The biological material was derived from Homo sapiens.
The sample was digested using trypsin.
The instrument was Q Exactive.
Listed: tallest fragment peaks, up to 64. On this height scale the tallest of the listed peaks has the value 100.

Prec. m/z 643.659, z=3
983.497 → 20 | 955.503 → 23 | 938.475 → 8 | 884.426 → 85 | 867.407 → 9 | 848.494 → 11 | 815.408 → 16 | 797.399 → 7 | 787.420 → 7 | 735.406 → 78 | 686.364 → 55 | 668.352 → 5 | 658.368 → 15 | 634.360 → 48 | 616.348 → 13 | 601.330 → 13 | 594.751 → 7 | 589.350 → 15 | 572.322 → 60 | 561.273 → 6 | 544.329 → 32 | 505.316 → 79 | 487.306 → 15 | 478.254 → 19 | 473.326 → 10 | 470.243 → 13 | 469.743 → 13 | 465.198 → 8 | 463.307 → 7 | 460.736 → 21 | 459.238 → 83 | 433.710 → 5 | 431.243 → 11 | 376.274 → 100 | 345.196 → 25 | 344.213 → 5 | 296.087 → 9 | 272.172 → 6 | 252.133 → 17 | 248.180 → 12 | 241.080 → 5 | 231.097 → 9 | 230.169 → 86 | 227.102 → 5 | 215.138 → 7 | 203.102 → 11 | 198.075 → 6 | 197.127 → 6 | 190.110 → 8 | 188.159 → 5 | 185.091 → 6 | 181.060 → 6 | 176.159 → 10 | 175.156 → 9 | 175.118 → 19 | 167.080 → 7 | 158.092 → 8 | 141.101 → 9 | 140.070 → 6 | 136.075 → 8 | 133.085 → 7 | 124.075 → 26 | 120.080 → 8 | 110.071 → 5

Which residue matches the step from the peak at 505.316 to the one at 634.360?
The step is 129.044; glutamate (E) has residue mass 129.043 and matches it.

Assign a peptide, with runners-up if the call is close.
[+229.1629]-DNLNES[+79.9663]VITEEK[+229.1629]
Est. probability: 0.99

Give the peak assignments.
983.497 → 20 b_7-H3PO4 | 955.503 → 23 ? | 938.475 → 8 ? | 884.426 → 85 b_6-H3PO4 | 867.407 → 9 ? | 848.494 → 11 y_5 | 815.408 → 16 b_5 | 797.399 → 7 b_5-H2O | 787.420 → 7 ? | 735.406 → 78 y_4 | 686.364 → 55 b_4 | 668.352 → 5 b_4-H2O | 658.368 → 15 a_4 | 634.360 → 48 y_3 | 616.348 → 13 y_3-H2O | 601.330 → 13 ? | 594.751 → 7 ? | 589.350 → 15 ? | 572.322 → 60 b_3 | 561.273 → 6 ? | 544.329 → 32 a_3 | 505.316 → 79 y_2 | 487.306 → 15 y_2-H2O | 478.254 → 19 ? | 473.326 → 10 ? | 470.243 → 13 ? | 469.743 → 13 ? | 465.198 → 8 ? | 463.307 → 7 ? | 460.736 → 21 ? | 459.238 → 83 b_2 | 433.710 → 5 ? | 431.243 → 11 a_2 | 376.274 → 100 y_1 | 345.196 → 25 b_1 | 344.213 → 5 ? | 296.087 → 9 ? | 272.172 → 6 ? | 252.133 → 17 ? | 248.180 → 12 ? | 241.080 → 5 ? | 231.097 → 9 TE internal | 230.169 → 86 intact tag | 227.102 → 5 ? | 215.138 → 7 IT internal | 203.102 → 11 TE-CO internal | 198.075 → 6 ? | 197.127 → 6 IT-H2O internal | 190.110 → 8 ? | 188.159 → 5 ? | 185.091 → 6 ? | 181.060 → 6 ? | 176.159 → 10 ? | 175.156 → 9 ? | 175.118 → 19 ? | 167.080 → 7 ? | 158.092 → 8 ? | 141.101 → 9 ? | 140.070 → 6 ? | 136.075 → 8 ? | 133.085 → 7 ? | 124.075 → 26 ? | 120.080 → 8 ? | 110.071 → 5 ?